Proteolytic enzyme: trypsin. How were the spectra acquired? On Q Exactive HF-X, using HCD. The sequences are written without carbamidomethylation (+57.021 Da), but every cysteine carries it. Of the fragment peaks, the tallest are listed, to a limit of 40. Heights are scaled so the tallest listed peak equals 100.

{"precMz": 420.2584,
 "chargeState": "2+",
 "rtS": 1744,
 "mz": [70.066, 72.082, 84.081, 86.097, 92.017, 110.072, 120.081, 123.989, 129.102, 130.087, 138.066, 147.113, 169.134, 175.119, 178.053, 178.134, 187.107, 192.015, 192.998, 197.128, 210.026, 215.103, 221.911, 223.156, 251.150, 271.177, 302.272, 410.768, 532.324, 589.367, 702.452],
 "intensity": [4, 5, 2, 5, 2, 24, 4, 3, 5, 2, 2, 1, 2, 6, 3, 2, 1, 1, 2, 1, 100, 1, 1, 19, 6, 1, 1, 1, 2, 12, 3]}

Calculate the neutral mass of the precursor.
838.502 Da [(m/z − 1.00728) × 2].

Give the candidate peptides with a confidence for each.
1. HISTLLR	good

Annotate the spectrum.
{"86.097": "imm. L/I", "110.072": "imm. H", "175.119": "y1", "223.156": "a2", "251.150": "b2", "271.177": "y2-NH3", "589.367": "y5", "702.452": "y6"}